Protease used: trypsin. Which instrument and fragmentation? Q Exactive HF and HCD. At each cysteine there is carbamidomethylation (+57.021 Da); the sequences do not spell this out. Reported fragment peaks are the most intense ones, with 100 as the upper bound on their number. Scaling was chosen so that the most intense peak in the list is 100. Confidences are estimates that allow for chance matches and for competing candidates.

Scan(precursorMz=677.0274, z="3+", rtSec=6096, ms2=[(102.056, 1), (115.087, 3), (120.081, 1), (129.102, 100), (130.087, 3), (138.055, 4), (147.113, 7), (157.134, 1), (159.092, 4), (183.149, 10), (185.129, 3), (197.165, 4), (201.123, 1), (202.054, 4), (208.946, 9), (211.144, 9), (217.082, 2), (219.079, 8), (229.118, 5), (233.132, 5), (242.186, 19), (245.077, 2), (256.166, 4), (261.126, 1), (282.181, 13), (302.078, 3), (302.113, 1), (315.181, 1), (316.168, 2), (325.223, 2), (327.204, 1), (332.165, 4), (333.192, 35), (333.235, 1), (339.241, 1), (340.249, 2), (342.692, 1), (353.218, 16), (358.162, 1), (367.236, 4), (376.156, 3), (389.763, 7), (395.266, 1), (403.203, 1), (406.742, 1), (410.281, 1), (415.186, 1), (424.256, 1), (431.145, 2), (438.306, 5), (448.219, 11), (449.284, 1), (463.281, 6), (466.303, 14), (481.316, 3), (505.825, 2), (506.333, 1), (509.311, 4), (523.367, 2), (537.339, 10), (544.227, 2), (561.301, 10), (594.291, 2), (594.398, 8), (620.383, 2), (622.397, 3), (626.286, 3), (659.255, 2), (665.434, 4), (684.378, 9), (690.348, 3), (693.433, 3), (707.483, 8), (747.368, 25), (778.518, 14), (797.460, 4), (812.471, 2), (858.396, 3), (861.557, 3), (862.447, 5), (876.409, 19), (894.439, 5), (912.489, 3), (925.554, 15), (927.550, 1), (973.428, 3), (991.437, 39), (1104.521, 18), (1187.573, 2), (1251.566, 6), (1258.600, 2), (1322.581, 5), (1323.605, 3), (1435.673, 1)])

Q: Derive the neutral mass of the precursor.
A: A neutral mass of 2028.060 Da follows from (m/z − 1.00728) × 3.

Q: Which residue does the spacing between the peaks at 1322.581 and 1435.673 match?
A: Peak-to-peak difference 113.092; matches leucine or isoleucine (L/I), residue mass 113.084.

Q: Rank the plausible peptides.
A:
* IKPLAALAM[Oxidation]IDEGELDWK, 99%

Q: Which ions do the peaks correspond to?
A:
102.056  immonium E
129.102  y1-H2O
130.087  y1-NH3
147.113  y1
157.134  internal-LA-CO
159.092  immonium W
183.149  internal-PL-CO
185.129  internal-LA
201.123  internal-ID-CO
211.144  internal-PL
217.082  internal-DE-CO
219.079  internal-AM[Oxidation]
229.118  internal-ID
233.132  internal-M[Oxidation]I-CO
242.186  b2
245.077  internal-DE
256.166  internal-LAA
261.126  internal-M[Oxidation]I
282.181  internal-PLA
302.113  internal-DW
315.181  y2-H2O
316.168  y2-NH3
327.204  internal-AALA
332.165  internal-LAM[Oxidation]
333.192  y2
339.241  b3
353.218  internal-PLAA
358.162  internal-IDE
376.156  internal-M[Oxidation]ID
389.763  b8(2+)
403.203  internal-ALAM[Oxidation]
448.219  y3
463.281  b9(2+)
466.303  internal-PLAAL
506.333  b5-NH3
537.339  internal-PLAALA
561.301  y4
594.398  b6
626.286  y10(2+)
690.348  y5
707.483  b7
747.368  y6
778.518  b8
858.396  y7-H2O
861.557  b9-CH4SO
876.409  y7
925.554  b9
973.428  y8-H2O
991.437  y8
1104.521  y9
1251.566  y10
1258.600  y11-CH4SO
1322.581  y11
1435.673  y12

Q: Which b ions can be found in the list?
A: b2, b3, b6, b7, b8 and b9.

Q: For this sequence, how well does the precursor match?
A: The calculated m/z comes out at 677.0273, for an error of +0.1 ppm.